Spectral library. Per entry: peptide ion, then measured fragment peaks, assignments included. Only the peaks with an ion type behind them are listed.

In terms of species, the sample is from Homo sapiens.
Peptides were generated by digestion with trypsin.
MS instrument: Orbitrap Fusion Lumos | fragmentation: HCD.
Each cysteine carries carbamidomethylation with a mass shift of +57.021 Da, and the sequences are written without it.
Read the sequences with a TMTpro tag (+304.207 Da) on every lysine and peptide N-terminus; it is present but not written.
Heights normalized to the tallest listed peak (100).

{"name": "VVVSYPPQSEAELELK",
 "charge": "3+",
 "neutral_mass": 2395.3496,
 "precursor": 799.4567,
 "mz": [1448.800, 1447.800, 1390.746, 1222.684, 1175.680, 1174.678, 1135.651, 1006.610, 949.567, 935.574, 852.515, 834.505, 824.520, 806.529, 773.430, 772.928, 763.922, 693.447, 689.452, 675.437, 671.441, 610.283, 602.420, 564.404, 539.246, 503.351, 451.320, 417.161, 410.203, 404.283, 376.288, 323.171, 313.150, 305.214, 288.119, 243.134, 226.118, 217.082, 201.087, 136.076],
 "relInt": [7, 6, 4, 7, 5, 5, 5, 15, 5, 15, 100, 76, 19, 28, 26, 20, 4, 46, 55, 7, 36, 21, 38, 73, 19, 29, 92, 3, 13, 31, 7, 27, 4, 6, 6, 6, 7, 4, 5, 19],
 "label": ["y10 M+1", "y10", "b10", "y8", "b8 M+1", "b8", "y7", "y6", "b6", "y5", "b5", "b5-H2O", "a5", "y4", "y11^2 M+1", "y11^2", "y11-H2O^2", "y3", "b4", "y3-H2O", "b4-H2O", "int PPQSEA", "b3", "y2", "int PPQSE", "b2", "y1", "int SEAE", "int PPQS", "b1", "a1", "int PPQ", "int PQS", "cleaved tag", "int SEA", "int EL", "int PQ", "int SE", "int EA", "Imm-Y"]}
Reliability: 90%
Other possibilities: VVVSYPPQSEAEIELK, probability 10%

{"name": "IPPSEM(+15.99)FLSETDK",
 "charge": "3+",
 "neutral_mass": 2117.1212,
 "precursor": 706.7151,
 "mz": [1143.619, 1122.581, 996.552, 978.544, 975.513, 911.513, 883.469, 865.459, 828.479, 810.467, 796.437, 778.426, 699.436, 681.425, 667.395, 649.383, 566.347, 558.222, 515.351, 461.170, 451.320, 433.233, 418.298, 411.187, 390.303, 305.214, 295.111, 277.085, 267.116, 259.074, 217.081, 201.123, 120.081],
 "relInt": [2, 5, 7, 2, 16, 4, 38, 8, 22, 2, 12, 4, 10, 4, 29, 2, 20, 22, 4, 2, 23, 3, 100, 9, 9, 8, 2, 6, 5, 2, 2, 2, 15],
 "label": ["y7", "b7", "y6", "y6-H2O", "b6", "b6-CH4SO", "y5", "y5-H2O", "b5", "b5-H2O", "y4", "y4-H2O", "b4", "b4-H2O", "y3", "y3-H2O", "y2", "int PPSEM(+15.99)", "b2", "int PSEM(+15.99)", "y1", "y5-H2O^2", "b1", "int PPSE", "a1", "cleaved tag", "int M(+15.99)F", "int EM(+15.99)", "int M(+15.99)F-CO", "int EM(+15.99)-H2O", "int SE", "int LS", "Imm-F"]}
Reliability: 99%

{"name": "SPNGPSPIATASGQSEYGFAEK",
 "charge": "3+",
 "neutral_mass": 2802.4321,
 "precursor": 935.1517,
 "mz": [1577.779, 1506.739, 1441.756, 1419.703, 1384.735, 1297.707, 1279.699, 1234.628, 1226.670, 1147.596, 1125.622, 1054.585, 1026.590, 1018.552, 855.490, 844.448, 827.424, 826.437, 816.451, 798.468, 660.364, 651.400, 603.342, 580.363, 451.320, 392.246, 383.229, 305.214, 282.181, 273.119, 211.144, 183.149, 136.076, 120.081],
 "relInt": [7, 20, 6, 13, 12, 23, 6, 29, 22, 18, 39, 62, 14, 54, 92, 100, 16, 22, 9, 34, 31, 85, 37, 61, 65, 58, 8, 11, 11, 8, 9, 20, 6, 6],
 "label": ["y12", "y11", "b13", "y10", "b12", "b11", "b11-H2O", "y8", "b10", "y7", "b9", "b8", "a8", "y6", "y5", "b6", "b6-NH3", "b6-H2O", "a6", "y4", "b4", "y3", "b3", "y2", "y1", "b1", "int PIAT", "cleaved tag", "int PIA", "int SGQ", "int PI", "int PI-CO", "Imm-Y", "Imm-F"]}
Reliability: 99%

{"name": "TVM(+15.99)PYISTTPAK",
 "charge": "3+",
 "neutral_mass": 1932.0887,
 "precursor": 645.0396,
 "mz": [1025.565, 912.481, 908.536, 884.487, 848.484, 821.503, 720.458, 652.366, 619.410, 588.368, 522.357, 505.331, 451.321, 406.262, 310.209],
 "relInt": [8, 23, 12, 4, 10, 5, 11, 100, 88, 13, 19, 31, 27, 5, 18],
 "label": ["b6", "b5", "y6", "a5", "b5-CH4SO", "y5", "y4", "b3", "y3", "b3-CH4SO", "y2", "b2", "y1", "b1", "y3^2"]}
Reliability: 99%

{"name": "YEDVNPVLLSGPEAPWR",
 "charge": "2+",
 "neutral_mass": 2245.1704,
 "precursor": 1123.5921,
 "mz": [1778.905, 1649.865, 1535.838, 1534.836, 1436.771, 1435.769, 1434.782, 1347.746, 1322.728, 1321.725, 1234.664, 1225.672, 1224.673, 1121.580, 1115.581, 1115.088, 1022.512, 1012.519, 925.459, 899.437, 897.462, 811.415, 795.383, 783.421, 755.382, 712.348, 597.320, 529.287, 468.278, 458.250, 441.224, 440.283, 305.214, 284.139, 175.119],
 "relInt": [9, 10, 75, 48, 58, 37, 8, 10, 87, 75, 23, 6, 5, 24, 30, 14, 13, 30, 84, 27, 7, 36, 5, 7, 9, 100, 20, 56, 33, 23, 25, 11, 15, 5, 14],
 "label": ["y16", "y15", "y14 M+1", "y14", "y13 M+1", "y13", "b10", "b9", "y12 M+1", "y12", "b8", "y11 M+1", "y11", "b7", "precursor-NH3^2 M+1", "precursor-NH3^2", "b6", "y9", "b5", "y8", "a5", "b4", "y7-NH3", "a4", "y6", "b3", "b2", "y4", "b1", "y3", "y3-NH3", "a1", "cleaved tag", "int PW", "y1"]}
Reliability: 99%